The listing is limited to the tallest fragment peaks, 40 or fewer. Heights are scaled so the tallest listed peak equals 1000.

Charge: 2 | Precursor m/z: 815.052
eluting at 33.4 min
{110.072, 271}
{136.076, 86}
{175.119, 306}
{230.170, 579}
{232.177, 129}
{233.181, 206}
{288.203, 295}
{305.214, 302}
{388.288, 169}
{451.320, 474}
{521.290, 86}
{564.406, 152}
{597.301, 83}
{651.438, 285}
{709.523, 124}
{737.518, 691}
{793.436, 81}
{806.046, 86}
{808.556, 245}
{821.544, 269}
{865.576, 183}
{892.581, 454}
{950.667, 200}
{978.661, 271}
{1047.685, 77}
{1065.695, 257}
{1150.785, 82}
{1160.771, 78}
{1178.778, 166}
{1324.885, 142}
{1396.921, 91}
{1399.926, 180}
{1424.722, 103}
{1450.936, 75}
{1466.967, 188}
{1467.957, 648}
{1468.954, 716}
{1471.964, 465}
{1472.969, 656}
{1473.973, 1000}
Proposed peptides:
* [TMTpro]-K[TMTpro]AGLSLK[TMTpro] (0.99)
Mods: a TMTpro tag on the N-terminus, a TMTpro tag on K1 and a TMTpro tag on K7
Intensity explained: 40%
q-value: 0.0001
Protein's organism: Mus musculus
Neutral mass: 1628.089 Da
Assignments:
- 305.214: whole tag
- 451.320: y1
- 564.406: y2
- 651.438: y3
- 709.523: a1
- 737.518: b1
- 806.046: precursor-H2O(2+)
- 808.556: b2
- 821.544: y5
- 865.576: b3
- 892.581: y6
- 950.667: a4
- 978.661: b4
- 1047.685: b5-H2O
- 1065.695: b5
- 1150.785: a6
- 1160.771: b6-H2O
- 1178.778: b6

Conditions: Sample organism: Mus musculus. The study examines how protein solubility changes in mouse liver with age, profiling soluble and insoluble (insolubilome) protein fractions. Liver tissue fractions from mice of different ages were TMT 18-plex labelled, pooled and fractionated, so each run holds all conditions. Recorded for this sample: run type: fraction series; material: liver; fraction: 15. Protease for the digest: trypsin. Peptides were fragmented with HCD and the spectra were recorded on Orbitrap Exploris 480.